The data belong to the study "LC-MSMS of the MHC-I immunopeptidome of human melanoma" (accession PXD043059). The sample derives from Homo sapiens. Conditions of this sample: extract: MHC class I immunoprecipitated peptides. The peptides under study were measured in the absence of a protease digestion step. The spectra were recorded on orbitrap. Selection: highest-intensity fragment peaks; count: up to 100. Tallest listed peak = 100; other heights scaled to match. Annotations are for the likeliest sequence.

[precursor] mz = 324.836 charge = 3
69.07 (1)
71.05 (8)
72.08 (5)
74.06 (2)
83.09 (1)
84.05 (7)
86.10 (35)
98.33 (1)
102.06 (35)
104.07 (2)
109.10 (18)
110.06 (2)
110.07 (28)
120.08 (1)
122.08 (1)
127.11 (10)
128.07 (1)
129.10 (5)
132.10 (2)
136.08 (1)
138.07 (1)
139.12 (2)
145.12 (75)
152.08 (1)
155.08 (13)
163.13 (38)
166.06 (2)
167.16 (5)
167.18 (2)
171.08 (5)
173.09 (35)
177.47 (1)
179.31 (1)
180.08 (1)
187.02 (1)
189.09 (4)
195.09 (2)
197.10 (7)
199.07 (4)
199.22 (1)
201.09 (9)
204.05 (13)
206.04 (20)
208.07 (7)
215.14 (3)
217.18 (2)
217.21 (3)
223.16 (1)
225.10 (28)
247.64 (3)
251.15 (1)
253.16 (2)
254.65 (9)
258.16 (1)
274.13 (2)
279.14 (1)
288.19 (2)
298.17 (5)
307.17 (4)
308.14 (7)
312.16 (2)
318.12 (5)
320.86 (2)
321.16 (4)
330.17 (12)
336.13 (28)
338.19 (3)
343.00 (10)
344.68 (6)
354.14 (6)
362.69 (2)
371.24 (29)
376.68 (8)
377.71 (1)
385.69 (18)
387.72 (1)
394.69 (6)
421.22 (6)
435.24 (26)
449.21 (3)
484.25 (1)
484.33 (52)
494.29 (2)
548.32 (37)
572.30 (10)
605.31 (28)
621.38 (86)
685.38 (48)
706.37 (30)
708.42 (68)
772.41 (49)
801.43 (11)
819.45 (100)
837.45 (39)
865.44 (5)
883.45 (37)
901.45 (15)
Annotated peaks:
imm E-H2O	84.05
imm L/I	86.10
imm E	102.06
imm H	110.07
y1	132.10
a2	173.09
b2	201.09
y2-CH4SO	215.14
y2	279.14
internal ESH-H2O	336.13
internal SHI	338.19
internal ESH	354.14
y3-CH4SO	371.24
y6-H2O++	377.71
y3	435.24
y4-CH4SO	484.33
y4	548.32
y5-CH4SO	621.38
y5	685.38
y6-CH4SO	708.42
y6	772.41
y7-CH4SO	837.45
y7-H2O	883.45
y7	901.45
Candidate: AESHIRM(+15.99)I
Confidence: very strong, 99%
Monoisotopic mass: 971.4859 Da; Intensity explained: 53%; Cleavages seen: 7 of 7; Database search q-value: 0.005; Protein: Aryl hydrocarbon receptor (AHR, P35869); Neutral mass: 971.486 Da; Residues the ladder does not order: none